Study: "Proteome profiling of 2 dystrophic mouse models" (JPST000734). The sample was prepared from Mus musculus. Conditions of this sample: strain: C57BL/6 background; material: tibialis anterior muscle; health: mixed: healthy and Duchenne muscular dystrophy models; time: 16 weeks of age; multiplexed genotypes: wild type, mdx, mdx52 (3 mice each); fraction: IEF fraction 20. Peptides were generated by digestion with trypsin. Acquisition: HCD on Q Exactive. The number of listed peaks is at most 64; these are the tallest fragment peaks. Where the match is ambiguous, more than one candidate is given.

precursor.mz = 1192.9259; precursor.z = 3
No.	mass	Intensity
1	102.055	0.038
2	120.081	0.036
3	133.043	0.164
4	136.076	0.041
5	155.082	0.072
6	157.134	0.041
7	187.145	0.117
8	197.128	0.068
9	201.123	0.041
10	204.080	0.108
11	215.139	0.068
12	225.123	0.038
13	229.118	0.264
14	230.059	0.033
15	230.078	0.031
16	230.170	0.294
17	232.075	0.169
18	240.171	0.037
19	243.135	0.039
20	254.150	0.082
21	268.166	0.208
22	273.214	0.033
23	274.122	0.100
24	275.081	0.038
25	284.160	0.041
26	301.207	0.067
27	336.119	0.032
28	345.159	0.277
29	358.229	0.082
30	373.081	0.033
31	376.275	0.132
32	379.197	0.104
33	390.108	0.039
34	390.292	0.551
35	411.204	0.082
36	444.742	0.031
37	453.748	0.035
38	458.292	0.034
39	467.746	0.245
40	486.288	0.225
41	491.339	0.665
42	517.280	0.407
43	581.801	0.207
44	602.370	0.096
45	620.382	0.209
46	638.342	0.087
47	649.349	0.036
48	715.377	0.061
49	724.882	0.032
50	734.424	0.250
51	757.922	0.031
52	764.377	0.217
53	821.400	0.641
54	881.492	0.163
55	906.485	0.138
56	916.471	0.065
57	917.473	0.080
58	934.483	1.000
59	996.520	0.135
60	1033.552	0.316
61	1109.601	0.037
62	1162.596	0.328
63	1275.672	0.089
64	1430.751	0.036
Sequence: none found
Neutral mass: 3575.756 Da